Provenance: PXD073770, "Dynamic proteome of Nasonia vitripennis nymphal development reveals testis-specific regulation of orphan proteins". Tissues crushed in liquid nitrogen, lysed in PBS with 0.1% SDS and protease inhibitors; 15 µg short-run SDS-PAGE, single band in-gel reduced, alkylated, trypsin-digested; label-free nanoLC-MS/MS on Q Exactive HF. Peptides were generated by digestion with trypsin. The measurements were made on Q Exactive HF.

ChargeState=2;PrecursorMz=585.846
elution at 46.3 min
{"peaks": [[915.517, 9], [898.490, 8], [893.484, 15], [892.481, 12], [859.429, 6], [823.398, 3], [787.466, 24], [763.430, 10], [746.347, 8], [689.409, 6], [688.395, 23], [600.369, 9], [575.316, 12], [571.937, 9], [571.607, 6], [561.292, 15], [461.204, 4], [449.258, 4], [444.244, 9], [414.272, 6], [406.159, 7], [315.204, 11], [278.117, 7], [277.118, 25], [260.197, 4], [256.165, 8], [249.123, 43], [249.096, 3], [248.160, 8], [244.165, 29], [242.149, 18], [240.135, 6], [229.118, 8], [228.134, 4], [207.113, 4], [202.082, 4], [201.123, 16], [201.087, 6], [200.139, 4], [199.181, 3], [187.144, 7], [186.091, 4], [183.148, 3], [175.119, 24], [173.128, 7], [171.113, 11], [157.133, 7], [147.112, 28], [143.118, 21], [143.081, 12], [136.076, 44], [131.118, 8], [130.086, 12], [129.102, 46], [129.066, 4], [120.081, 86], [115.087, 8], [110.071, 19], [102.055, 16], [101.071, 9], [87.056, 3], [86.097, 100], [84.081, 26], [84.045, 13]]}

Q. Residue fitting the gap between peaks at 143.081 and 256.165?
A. The gap equals 113.084 and corresponds to leucine or isoleucine (L/I), which has a residue mass of 113.084.

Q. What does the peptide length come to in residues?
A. 11 amino acid residues.

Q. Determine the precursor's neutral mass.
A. Multiplying (m/z − 1.00728) by 2 gives a neutral mass of 1169.677 Da.

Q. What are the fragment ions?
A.
y1 +K: 147.112
y2 +T: 248.160
y5 +NNV: 575.316
y6 +I: 688.395
y7 +V: 787.466
y8 +Q: 915.517
b2 +AA: 143.081
b3 +L: 256.165
y1-H2O: 129.102
y1-NH3: 130.086
y4-NH3: 444.244
y8-NH3: 898.490
y8-H2O(2+): 449.258
a2: 115.087
imm Q-NH3: 84.045
imm K-NH3: 84.081
imm L/I: 86.097
imm N: 87.056
imm Q: 101.071

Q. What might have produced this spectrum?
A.
1. AALQVINNVTK - 99%
Probably mixed in: FEEYSVVAPK, charge 2, m/z 584.80; its peaks: y2 244.165, b2 277.118, y3 315.204, b3 406.159, y4 414.272, y6 600.369, y7 763.430, y8 892.481